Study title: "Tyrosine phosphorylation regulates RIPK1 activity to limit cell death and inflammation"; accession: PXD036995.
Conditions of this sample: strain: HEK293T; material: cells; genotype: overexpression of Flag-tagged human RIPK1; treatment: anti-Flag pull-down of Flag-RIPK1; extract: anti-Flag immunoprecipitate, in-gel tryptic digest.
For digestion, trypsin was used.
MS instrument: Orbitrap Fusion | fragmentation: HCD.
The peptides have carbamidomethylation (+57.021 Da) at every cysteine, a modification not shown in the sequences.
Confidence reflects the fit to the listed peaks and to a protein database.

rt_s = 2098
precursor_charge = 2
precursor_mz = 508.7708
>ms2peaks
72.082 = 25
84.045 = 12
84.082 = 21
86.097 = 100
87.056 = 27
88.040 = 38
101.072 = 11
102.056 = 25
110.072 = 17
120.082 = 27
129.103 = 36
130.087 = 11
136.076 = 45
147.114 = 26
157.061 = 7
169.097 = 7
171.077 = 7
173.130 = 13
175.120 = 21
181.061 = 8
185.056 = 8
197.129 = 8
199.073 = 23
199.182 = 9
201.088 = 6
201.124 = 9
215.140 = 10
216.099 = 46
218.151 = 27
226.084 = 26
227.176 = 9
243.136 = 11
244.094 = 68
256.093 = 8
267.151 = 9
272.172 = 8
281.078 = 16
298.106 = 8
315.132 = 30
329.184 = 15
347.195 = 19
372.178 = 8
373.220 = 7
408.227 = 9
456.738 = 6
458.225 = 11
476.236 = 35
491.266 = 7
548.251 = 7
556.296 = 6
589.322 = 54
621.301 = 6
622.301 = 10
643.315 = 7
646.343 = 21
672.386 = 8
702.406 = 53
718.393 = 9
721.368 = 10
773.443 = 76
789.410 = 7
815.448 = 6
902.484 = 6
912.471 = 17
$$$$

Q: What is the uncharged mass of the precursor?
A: The calculation (m/z − 1.00728) × 2 returns 1015.527 Da.

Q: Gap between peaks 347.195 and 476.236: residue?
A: The residue mass of glutamate (E) is 129.043, which matches the gap of 129.041.

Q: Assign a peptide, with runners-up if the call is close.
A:
- NEALLEEAK | 99%

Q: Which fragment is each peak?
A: [(86.097, "immonium L/I"), (773.443, "y7"), (244.094, "b2"), (589.322, "y5"), (702.406, "y6"), (216.099, "a2"), (129.103, "y1-H2O"), (476.236, "y4"), (315.132, "b3"), (218.151, "y2"), (87.056, "a1"), (147.114, "y1"), (226.084, "b2-H2O"), (102.056, "immonium E"), (84.082, "immonium K-NH3"), (347.195, "y3"), (329.184, "y3-H2O"), (84.045, "immonium E-H2O"), (458.225, "y4-H2O"), (243.136, "int(LE)"), (130.087, "y1-NH3"), (215.140, "int(LE-CO)"), (199.182, "int(LL-CO)"), (201.124, "y2-NH3"), (227.176, "int(LL)"), (372.178, "int(LEE)"), (298.106, "b3-NH3"), (201.088, "int(EA)"), (902.484, "y8")]

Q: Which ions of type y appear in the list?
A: y1, y2, y3, y4, y5, y6, y7 and y8.

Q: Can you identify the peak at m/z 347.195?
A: At m/z 347.195: y3, corresponding to the last 3 residues (EAK), charge 1+.